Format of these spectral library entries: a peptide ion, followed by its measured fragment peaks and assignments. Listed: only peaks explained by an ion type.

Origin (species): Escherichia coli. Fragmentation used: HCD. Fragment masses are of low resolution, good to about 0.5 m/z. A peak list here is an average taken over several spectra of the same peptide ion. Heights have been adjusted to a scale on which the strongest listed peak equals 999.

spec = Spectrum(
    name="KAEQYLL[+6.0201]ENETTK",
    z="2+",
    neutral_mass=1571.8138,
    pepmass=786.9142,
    ions=[(248.23, 521, "y2"), (311.17, 302, "b3-H2O"), (329.23, 596, "b3"), (349.26, 332, "y3"), (592.36, 682, "y5"), (620.34, 325, "b5"), (703.40, 304, "y6-H2O"), (721.34, 700, "y6"), (722.38, 310, "y6 isotope"), (733.49, 456, "b6"), (777.77, 348, "prec-H2O++"), (840.55, 992, "y7"), (852.58, 309, "b7"), (953.57, 999, "y8"), (981.50, 330, "b8"), (1116.61, 889, "y9"), (1117.63, 322, "y9 isotope"), (1227.58, 334, "y10-NH3"), (1244.64, 400, "y10"), (1373.68, 603, "y11"), (1374.79, 385, "y11 isotope"), (1444.76, 616, "y12")]
)
Estimated confidence: 99%

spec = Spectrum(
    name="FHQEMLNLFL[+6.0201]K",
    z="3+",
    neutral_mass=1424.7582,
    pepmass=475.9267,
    ions=[(266.25, 357, "y2"), (285.17, 554, "b2"), (377.36, 190, "y6++"), (413.27, 714, "y3 or b3"), (526.46, 395, "y4"), (542.31, 999, "b4"), (543.33, 215, "b4 isotope"), (640.44, 572, "y5 or b10++"), (673.28, 517, "b5"), (674.31, 188, "b5 isotope"), (753.53, 214, "y6"), (900.51, 122, "b7")]
)
Estimated confidence: 99%